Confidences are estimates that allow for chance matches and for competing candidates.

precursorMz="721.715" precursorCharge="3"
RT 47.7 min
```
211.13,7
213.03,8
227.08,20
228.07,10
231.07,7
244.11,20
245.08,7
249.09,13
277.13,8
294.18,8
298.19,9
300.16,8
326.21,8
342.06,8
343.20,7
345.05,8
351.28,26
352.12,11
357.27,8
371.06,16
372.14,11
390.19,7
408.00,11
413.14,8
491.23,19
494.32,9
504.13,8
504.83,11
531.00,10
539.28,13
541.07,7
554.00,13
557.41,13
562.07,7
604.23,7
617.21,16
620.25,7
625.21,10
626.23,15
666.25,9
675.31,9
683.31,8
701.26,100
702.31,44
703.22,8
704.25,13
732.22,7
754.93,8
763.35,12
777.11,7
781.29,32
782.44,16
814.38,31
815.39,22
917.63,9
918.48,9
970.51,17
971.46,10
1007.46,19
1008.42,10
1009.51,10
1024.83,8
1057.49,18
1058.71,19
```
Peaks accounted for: y6 701.26, y6 13C 702.31, b8 781.29, y7 814.38, y6 2+ 351.28, y4 491.23, b10 1007.46, y10 1057.49, y9 970.51, b8 13C 782.44, b13 2+ 626.23, b11 2+ 554.00, b8-H2O 763.35, b10 13C 1008.42, y9 13C 971.46, b7 666.25, b14 2+ 675.31, b3 294.18, b10 2+ 504.13, y5 604.23
Top candidate: VGHTGTLDPEVSGVLPIC(+57.02)VGR (confidence 99%)
Monoisotopic mass: 2162.1154 Da
Intensity explained: 48%
Bonds covered: 11 of 20
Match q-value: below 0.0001
Protein match: tRNA pseudouridine synthase B (truB, P32732)
Protein positions: 32-52

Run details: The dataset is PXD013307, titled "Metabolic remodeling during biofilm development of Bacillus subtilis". In terms of species, the sample is from Bacillus subtilis subsp. subtilis NCIB 3610 = ATCC 6051 = DSM 10. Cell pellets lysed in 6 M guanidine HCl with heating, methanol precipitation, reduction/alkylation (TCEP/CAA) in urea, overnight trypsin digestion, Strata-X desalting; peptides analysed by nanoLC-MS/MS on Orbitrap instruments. The sample: strain: NCIB 3610; material: pellicle biofilm cells; time: 32 h. Protease: trypsin. Fragmentation mode: HCD. Low-resolution MS/MS; allow 0.5 m/z on fragment masses.